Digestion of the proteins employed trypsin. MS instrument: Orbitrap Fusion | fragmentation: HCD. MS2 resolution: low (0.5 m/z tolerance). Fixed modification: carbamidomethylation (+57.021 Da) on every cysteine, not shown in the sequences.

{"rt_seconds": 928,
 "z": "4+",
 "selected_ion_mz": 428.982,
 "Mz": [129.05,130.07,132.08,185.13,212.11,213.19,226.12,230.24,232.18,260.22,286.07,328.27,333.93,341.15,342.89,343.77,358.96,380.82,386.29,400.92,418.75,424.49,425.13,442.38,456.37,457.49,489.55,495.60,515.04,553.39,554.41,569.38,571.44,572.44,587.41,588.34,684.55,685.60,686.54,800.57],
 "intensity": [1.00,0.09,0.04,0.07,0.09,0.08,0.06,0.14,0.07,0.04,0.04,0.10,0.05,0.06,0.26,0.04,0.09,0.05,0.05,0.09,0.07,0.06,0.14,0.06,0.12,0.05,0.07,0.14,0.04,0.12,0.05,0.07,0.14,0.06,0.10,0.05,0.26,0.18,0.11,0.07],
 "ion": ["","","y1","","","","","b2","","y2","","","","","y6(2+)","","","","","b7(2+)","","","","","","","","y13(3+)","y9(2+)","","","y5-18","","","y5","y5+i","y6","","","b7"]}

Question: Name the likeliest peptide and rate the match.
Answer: TKPDDKDTKPPTEKL [0.99]

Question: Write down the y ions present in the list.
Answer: y1, y2, y5, y6, y9 and y13.

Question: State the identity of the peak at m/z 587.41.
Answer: The signal at m/z 587.41 corresponds to y5, namely the last 5 residues (PTEKL), charge 1+.

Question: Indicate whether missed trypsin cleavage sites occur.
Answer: Number missed: 2, directly after K6 and K14.